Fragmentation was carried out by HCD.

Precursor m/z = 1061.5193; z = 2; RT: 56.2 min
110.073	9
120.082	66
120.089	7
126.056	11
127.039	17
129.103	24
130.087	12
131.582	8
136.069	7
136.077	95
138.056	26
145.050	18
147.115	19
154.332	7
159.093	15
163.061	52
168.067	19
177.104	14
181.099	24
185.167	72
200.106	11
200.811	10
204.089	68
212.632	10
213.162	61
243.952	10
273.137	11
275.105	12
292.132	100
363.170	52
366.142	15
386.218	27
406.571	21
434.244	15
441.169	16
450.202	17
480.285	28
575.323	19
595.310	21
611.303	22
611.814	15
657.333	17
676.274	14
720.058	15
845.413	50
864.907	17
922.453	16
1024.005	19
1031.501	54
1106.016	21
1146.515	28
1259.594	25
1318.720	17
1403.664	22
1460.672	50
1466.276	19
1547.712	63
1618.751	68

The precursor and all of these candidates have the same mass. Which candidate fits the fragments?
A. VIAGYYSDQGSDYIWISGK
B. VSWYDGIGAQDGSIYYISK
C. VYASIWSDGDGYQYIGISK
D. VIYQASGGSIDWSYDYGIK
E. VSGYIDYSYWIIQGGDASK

D. Matched fragment ions of the b and y series: 3 for A, 1 for B, 1 for C, 13 for D and 1 for E.

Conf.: 0.99
Peak identities:
- 292.13: int. YQ
- 136.08: Imm-Y
- 185.17: a2
- 1618.75: y15
- 1547.71: y14
- 213.16: b2
- 1031.50: y8
- 363.17: int. YQA
- 1460.67: y13
- 845.41: y7
- 1146.52: y9
- 480.29: y4
- 1259.59: y10
- 129.10: y1-H2O
- 1403.66: y12
- 595.31: y5
- 147.12: y1
- 575.32: b5
- 864.91: y16-H2O++
- 450.20: int. YQAS
- 159.09: Imm-W
- 130.09: y1-NH3
- 200.11: int. QA